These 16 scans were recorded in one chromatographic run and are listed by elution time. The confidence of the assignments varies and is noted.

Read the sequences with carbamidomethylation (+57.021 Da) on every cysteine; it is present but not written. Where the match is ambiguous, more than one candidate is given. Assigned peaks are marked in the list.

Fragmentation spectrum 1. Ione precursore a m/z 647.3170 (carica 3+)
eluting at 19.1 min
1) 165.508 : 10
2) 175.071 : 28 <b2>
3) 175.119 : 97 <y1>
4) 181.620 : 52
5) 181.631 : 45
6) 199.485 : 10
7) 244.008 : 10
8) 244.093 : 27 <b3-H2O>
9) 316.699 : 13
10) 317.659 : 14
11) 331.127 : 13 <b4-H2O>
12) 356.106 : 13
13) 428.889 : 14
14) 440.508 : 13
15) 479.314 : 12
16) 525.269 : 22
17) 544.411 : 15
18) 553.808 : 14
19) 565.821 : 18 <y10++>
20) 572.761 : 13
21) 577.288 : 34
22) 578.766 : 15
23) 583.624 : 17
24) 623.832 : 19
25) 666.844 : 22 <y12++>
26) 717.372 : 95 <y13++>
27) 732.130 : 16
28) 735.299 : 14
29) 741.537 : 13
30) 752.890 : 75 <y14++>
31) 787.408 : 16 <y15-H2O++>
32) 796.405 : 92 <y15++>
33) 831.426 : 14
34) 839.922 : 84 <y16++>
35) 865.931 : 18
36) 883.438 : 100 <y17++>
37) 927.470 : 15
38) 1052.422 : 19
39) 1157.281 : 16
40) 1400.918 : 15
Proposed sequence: SSSSSATSDTATSTQRPLR
Confidence: 90%

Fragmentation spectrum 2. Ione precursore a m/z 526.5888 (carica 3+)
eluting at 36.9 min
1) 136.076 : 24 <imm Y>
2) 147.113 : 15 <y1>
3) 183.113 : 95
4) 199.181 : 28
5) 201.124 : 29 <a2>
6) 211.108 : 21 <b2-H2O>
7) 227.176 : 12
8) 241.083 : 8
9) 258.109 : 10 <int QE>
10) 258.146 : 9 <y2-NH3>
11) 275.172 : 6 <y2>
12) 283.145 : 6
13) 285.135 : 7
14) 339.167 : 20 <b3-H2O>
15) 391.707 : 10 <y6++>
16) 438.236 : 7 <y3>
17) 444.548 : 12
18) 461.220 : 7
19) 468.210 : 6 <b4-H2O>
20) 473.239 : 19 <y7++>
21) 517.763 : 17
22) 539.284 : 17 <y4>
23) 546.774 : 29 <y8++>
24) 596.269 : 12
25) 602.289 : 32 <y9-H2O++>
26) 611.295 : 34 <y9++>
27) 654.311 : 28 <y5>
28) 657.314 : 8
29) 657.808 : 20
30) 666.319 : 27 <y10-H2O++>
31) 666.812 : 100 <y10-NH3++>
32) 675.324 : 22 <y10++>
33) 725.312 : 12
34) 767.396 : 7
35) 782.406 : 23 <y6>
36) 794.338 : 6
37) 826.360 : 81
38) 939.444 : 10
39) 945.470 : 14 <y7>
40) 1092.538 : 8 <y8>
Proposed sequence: EVQEFYKDTYQK
Confidence: 99%

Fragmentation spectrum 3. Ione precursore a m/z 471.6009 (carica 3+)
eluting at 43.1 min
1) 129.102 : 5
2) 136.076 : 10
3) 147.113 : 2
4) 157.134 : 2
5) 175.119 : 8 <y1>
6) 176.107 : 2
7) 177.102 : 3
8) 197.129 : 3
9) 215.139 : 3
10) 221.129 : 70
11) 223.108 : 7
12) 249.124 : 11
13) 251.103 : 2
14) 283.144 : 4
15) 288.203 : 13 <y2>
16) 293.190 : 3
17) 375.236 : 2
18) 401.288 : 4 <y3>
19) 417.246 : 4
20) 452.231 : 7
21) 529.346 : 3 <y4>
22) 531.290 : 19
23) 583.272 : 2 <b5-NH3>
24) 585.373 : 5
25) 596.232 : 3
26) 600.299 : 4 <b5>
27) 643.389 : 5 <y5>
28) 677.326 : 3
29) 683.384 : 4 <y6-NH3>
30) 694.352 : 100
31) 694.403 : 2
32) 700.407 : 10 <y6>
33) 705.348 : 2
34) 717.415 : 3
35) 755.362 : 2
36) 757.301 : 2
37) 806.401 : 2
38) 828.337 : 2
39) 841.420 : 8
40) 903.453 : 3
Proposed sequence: IKEDNIGNQLLR
Confidence: 99%

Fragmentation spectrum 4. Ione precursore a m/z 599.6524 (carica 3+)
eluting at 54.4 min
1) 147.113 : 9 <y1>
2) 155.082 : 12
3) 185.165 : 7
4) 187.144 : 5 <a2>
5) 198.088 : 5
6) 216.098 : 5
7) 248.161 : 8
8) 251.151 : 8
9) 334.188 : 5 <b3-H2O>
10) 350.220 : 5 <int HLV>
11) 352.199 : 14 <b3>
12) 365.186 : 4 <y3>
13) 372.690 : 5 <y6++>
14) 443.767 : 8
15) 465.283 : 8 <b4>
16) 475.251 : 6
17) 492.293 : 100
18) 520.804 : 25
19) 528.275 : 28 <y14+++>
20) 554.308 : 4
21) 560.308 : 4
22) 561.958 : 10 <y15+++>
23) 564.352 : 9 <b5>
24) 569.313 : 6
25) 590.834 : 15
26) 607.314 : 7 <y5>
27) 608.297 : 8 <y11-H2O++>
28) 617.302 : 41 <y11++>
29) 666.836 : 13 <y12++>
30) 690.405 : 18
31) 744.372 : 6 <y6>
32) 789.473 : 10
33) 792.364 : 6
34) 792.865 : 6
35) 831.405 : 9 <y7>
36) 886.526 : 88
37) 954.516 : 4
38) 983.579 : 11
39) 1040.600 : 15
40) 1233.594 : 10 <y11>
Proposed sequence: ITHLVPGTFSHLESMK
Confidence: 99%

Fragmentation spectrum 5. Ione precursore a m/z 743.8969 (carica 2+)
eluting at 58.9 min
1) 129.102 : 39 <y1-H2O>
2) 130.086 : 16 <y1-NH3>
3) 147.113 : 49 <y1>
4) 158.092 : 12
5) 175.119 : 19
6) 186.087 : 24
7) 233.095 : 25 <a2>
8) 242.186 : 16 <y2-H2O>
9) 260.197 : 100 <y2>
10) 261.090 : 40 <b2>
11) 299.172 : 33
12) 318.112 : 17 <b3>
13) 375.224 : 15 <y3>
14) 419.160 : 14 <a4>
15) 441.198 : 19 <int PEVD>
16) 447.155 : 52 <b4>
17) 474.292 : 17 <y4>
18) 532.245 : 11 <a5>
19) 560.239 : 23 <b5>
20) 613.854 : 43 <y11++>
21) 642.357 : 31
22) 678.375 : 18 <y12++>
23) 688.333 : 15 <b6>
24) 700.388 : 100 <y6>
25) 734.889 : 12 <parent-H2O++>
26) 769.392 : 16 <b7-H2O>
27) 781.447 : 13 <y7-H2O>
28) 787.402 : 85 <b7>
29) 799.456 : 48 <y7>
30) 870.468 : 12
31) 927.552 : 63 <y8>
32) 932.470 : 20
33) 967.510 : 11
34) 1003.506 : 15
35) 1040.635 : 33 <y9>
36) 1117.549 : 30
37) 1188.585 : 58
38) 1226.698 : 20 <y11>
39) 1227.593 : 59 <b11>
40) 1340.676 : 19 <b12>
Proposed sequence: MEGEIKVPEVDIK
Confidence: 99%

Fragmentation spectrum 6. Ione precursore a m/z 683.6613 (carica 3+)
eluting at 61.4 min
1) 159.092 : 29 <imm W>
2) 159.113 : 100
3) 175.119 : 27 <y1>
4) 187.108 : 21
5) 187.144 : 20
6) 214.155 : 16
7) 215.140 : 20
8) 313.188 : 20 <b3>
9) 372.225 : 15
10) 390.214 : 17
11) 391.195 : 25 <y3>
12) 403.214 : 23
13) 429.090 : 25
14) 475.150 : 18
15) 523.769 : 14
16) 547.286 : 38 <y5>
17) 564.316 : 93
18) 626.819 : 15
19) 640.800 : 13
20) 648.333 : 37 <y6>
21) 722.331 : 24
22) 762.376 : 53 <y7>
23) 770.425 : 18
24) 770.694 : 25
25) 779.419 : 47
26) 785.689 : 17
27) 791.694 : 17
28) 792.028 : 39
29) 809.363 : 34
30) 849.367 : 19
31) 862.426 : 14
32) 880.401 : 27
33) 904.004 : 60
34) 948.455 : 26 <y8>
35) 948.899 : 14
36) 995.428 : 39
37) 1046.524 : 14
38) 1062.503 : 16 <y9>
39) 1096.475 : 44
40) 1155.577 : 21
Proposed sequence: QALLGDSSSQNWNTGVTDR
Confidence: 90%
Probably mixed in: GTITDASGFDPMR (2+, m/z 684.32): y3 403.214, y6 722.331, y7 809.363, y8 880.401, y9 995.428, y10 1096.475

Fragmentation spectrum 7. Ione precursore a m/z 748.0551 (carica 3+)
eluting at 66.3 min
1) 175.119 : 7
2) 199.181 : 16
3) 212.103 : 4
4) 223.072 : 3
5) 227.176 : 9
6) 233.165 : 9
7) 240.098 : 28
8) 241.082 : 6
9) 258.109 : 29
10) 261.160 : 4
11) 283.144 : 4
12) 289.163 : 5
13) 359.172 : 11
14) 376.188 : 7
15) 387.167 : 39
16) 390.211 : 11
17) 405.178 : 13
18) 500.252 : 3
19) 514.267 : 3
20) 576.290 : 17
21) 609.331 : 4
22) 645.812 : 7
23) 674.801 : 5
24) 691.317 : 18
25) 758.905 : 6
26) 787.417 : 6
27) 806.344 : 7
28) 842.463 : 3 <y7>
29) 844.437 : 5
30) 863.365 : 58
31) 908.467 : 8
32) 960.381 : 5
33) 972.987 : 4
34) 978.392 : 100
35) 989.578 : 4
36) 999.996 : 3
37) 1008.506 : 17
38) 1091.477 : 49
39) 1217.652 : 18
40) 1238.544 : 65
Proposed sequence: SDPDKLATVGITDSPEEIVQK
Confidence: 60%
Competing matches: ESTDTLRNLPSVSHRLSSSR [10%]
The fragments do not clearly separate these candidates.
Probably mixed in: EQFLDGDDWTNR (2+, m/z 748.33): y1 175.119, b2 258.109, y2 289.163, y3 390.211, b3 405.178, y4 576.290, y5 691.317, y6 806.344, y7 863.365, y8 978.392, y9 1091.477, y10 1238.544

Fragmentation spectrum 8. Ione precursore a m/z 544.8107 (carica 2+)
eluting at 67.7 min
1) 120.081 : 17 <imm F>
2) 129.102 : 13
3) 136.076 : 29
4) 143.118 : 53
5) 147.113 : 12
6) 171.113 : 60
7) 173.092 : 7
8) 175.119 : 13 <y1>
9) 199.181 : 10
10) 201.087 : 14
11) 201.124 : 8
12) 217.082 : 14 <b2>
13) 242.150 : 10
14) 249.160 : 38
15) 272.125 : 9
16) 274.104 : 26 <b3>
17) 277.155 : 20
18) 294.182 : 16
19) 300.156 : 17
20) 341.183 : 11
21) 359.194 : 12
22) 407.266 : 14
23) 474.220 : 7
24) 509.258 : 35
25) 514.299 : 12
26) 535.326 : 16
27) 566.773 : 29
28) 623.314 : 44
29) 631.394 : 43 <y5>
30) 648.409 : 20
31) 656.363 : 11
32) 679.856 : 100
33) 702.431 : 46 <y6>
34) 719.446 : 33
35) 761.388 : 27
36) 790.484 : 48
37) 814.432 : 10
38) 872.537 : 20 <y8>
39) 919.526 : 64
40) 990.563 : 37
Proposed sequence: TDGIAPVFIR
Confidence: 99%
Probably mixed in: VAEAALQIFK (2+, m/z 545.32): y1 147.113, b2 171.113, y2 294.182, b3 300.156, y3 407.266, y4 535.326, y5 648.409, y6 719.446, y7 790.484, y8 919.526, y9 990.563

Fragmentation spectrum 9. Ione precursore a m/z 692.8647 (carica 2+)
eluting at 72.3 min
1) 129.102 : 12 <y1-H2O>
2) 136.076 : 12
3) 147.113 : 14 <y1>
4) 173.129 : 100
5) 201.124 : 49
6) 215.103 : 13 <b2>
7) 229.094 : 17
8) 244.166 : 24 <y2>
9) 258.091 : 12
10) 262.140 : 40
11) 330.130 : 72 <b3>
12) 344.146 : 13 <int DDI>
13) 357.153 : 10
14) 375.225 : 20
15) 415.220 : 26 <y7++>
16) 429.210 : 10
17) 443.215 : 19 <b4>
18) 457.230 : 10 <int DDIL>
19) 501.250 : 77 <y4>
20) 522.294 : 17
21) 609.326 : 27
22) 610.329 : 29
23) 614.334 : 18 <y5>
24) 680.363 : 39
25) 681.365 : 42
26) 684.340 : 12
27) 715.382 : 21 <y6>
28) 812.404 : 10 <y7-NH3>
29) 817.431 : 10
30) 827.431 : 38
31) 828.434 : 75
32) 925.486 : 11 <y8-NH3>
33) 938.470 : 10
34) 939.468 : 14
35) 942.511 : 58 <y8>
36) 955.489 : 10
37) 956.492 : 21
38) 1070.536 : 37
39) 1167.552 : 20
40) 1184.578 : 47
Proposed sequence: VDDILNTLPCPK
Confidence: 99%

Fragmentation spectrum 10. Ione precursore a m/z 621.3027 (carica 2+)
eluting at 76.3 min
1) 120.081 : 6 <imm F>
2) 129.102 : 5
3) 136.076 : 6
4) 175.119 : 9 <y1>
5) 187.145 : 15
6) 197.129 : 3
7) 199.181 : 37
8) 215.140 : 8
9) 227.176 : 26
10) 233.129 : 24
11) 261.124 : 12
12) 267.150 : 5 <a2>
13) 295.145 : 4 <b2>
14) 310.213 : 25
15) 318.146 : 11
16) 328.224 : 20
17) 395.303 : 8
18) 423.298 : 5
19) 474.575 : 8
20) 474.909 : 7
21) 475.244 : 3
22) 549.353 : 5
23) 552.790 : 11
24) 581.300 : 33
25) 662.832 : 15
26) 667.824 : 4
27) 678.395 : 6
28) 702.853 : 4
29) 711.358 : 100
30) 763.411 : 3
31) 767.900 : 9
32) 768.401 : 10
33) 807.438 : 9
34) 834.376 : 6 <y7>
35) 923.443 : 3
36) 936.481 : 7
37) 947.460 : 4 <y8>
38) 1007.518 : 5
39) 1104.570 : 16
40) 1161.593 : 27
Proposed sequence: FFIGQFPDDR
Confidence: 90%
Probably mixed in: LLTLPYGPAEEEFVKR (3+, m/z 621.34): b2 227.176, b3 328.224, y4 549.353, y5 678.395, y6 807.438, y7 936.481, y8 1007.518, y9 1104.570, y10 1161.593

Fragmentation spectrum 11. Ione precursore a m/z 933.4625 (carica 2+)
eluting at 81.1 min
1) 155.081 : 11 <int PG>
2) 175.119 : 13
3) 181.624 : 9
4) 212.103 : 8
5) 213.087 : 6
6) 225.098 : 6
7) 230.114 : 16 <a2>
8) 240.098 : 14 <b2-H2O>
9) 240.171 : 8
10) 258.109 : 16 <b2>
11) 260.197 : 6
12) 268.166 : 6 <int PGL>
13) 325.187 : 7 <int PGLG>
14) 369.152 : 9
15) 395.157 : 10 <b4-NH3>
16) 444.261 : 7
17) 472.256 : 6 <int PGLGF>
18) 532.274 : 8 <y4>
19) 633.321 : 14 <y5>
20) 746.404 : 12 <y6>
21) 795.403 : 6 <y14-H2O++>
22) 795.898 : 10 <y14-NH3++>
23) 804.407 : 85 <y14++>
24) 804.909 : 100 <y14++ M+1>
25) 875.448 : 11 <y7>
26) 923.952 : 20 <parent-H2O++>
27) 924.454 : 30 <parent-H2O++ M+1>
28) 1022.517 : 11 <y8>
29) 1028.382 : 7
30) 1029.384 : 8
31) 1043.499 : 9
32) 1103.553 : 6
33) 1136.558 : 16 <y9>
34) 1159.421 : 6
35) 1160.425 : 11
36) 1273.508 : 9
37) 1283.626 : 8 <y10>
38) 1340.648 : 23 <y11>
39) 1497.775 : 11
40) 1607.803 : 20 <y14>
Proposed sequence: QEPGLGFNFELTEQQK as its M+1 isotope
Confidence: 90%

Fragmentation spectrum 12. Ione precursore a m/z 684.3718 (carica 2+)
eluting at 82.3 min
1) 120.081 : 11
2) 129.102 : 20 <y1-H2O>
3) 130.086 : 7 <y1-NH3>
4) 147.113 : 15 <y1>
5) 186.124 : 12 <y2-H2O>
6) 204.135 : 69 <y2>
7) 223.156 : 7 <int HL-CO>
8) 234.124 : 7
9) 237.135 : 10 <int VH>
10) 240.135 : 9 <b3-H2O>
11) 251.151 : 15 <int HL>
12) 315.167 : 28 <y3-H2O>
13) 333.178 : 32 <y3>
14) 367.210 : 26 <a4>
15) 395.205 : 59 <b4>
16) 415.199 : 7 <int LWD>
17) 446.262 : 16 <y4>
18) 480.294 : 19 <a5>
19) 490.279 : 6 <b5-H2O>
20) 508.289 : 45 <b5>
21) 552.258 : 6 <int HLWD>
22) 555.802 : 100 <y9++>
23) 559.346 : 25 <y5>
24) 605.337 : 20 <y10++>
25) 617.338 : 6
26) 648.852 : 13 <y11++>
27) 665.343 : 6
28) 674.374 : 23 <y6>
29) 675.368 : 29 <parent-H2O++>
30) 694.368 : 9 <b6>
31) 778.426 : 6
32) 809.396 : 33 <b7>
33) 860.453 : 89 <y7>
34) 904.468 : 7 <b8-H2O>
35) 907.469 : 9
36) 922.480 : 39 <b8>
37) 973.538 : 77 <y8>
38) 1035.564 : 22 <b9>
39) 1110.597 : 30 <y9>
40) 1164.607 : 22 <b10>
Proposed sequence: ASVHLWDLLEGK
Confidence: 99%

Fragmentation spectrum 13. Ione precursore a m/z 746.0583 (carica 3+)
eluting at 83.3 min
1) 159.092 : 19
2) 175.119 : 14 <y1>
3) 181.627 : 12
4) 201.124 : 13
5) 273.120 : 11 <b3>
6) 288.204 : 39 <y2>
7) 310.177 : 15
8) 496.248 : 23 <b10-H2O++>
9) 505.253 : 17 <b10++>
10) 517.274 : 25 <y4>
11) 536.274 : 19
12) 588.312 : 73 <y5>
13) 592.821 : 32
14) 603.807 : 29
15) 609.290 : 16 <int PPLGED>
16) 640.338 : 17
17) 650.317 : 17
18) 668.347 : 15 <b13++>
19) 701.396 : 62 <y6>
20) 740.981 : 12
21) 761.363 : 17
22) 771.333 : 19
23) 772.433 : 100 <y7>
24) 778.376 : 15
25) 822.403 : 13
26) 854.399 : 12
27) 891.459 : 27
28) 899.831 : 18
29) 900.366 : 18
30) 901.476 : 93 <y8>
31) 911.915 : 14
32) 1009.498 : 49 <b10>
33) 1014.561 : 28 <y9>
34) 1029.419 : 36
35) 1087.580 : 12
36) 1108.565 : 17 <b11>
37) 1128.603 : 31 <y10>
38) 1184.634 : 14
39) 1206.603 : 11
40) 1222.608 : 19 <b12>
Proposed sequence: NGTKPPLGEDVNLEAIANDLR
Confidence: 99%

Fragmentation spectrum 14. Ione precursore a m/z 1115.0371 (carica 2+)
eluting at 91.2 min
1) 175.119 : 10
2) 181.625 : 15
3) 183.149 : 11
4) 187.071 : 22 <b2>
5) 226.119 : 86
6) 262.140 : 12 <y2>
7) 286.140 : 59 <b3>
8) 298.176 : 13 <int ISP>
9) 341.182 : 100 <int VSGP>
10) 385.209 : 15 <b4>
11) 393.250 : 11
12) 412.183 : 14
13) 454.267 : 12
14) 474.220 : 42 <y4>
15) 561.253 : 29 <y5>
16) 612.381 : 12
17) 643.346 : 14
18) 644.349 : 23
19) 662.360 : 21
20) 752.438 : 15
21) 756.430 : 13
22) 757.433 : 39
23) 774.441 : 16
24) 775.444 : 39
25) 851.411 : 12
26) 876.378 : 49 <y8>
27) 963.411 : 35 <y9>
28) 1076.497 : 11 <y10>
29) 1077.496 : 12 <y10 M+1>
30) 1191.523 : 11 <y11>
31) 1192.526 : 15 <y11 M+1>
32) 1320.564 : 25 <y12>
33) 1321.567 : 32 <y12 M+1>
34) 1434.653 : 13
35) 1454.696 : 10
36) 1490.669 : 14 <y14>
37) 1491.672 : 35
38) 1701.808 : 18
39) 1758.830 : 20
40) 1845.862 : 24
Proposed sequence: DAVVSGPLGIEDISPSMSPDDK
Confidence: 99%

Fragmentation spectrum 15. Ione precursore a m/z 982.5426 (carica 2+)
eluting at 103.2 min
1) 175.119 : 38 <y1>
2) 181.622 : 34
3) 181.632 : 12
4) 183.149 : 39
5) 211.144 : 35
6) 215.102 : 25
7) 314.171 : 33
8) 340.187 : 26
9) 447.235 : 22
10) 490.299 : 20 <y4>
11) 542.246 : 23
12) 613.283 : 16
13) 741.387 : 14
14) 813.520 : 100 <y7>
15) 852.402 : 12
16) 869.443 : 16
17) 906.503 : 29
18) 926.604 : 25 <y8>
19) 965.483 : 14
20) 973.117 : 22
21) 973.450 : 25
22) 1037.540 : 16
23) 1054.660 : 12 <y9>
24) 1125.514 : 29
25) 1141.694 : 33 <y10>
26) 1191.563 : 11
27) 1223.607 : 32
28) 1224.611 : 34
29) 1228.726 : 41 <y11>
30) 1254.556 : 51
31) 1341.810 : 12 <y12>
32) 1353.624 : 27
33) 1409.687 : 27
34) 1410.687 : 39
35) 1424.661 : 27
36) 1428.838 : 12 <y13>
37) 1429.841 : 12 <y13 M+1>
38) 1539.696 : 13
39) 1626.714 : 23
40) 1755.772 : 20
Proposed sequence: VFDSSSLSSQIPLLTTIR
Confidence: 99%

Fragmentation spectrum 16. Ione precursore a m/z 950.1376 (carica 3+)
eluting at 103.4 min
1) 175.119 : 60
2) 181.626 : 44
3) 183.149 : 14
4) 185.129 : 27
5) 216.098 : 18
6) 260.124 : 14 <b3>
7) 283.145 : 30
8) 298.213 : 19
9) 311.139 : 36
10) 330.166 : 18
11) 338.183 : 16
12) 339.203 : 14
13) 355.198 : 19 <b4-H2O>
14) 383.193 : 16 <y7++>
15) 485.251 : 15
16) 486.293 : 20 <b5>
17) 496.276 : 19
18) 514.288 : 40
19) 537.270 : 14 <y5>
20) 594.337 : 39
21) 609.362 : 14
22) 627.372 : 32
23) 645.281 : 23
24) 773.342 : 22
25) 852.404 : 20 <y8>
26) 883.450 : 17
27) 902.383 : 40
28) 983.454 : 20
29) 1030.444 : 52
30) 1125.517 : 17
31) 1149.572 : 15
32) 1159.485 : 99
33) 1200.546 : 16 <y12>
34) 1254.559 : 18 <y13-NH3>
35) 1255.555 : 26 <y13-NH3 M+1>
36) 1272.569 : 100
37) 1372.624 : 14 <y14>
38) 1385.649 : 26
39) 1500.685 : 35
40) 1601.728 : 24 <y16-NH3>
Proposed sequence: SATLLYDQPLQVFTASSSSSDLMSATK
Confidence: 90%
Probably mixed in: LALTDILEQEQCFYR (2+, m/z 949.97): y1 175.119, b2 185.129, b3 298.213, y2 338.183, y3 485.251, b5 514.288, b6 627.372, y4 645.281, y5 773.342, y6 902.383, y7 1030.444, y8 1159.485, y9 1272.569, y10 1385.649, y11 1500.685

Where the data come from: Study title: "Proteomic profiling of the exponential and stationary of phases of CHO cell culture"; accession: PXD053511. Sample origin: Cricetulus griseus. Sample details: strain: CHO-K1GS (non-antibody producing); material: cell pellet; medium: CD FortiCHO with 4 mM L-glutamine; treatment: cycloheximide before harvest; dose: 100 µg/ml for 5 min; time: 96 h (exponential phase). The digestion used trypsin. Mass spectrometer Orbitrap Eclipse, fragmentation HCD.